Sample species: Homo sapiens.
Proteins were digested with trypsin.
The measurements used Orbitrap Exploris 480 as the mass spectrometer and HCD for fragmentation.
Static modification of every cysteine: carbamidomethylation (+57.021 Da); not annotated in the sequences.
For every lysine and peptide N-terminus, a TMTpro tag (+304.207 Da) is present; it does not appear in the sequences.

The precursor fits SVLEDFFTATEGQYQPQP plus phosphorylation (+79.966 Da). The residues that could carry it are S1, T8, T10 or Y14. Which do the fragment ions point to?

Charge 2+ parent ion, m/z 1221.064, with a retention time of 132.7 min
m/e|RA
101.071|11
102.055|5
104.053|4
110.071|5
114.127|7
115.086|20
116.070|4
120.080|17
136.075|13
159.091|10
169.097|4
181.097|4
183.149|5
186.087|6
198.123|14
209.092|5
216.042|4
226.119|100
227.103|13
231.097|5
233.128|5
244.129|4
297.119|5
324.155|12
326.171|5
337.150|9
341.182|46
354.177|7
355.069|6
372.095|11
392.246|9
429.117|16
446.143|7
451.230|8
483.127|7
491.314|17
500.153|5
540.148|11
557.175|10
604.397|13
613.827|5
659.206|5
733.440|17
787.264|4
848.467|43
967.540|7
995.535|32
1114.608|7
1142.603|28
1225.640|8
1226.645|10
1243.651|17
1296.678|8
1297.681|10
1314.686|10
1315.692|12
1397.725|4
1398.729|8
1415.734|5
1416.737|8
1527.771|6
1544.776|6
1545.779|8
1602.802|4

Y14 is the site: SVLEDFFTATEGQY[Phospho]QPQP. The fragment evidence, b10+ at 1415.734 and b11+ at 1544.776, agrees with Y14 but not with T10. Y14 accounts for b8+ at 1243.651, b9+ at 1314.686 and b11+ at 1544.776, which T8 cannot do. Placement on Y14 fits b5+ at 848.467, b6+ at 995.535 and b7+ at 1142.603; placement on S1 does not.

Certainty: 99%
Annotated peaks: [(101.071, "Imm-Q"), (102.055, "Imm-E"), (116.070, "y1+"), (120.080, "Imm-F"), (136.075, "Imm-Y"), (186.087, "int. GQ"), (216.042, "Imm-Y(ph)"), (226.119, "y2-H2O+"), (227.103, "y2-NH3+"), (231.097, "int. TE"), (244.129, "y2+"), (324.155, "y3-NH3+"), (341.182, "y3+"), (354.177, "int. QPQ"), (372.095, "int. QY[Phospho]"), (392.246, "b1+"), (429.117, "int. GQY[Phospho]"), (451.230, "y4-H2O+"), (491.314, "b2+"), (500.153, "int. QY[Phospho]Q"), (557.175, "int. GQY[Phospho]Q"), (604.397, "b3+"), (733.440, "b4+"), (848.467, "b5+"), (967.540, "a6+"), (995.535, "b6+"), (1114.608, "a7+"), (1142.603, "b7+"), (1225.640, "b8-H2O+"), (1226.645, "b8-H2O+ iso1"), (1243.651, "b8+"), (1296.678, "b9-H2O+"), (1297.681, "b9-H2O+ iso1"), (1314.686, "b9+"), (1315.692, "b9+ iso1"), (1397.725, "b10-H2O+"), (1415.734, "b10+"), (1416.737, "b10+ iso1"), (1544.776, "b11+"), (1545.779, "b11+ iso1")]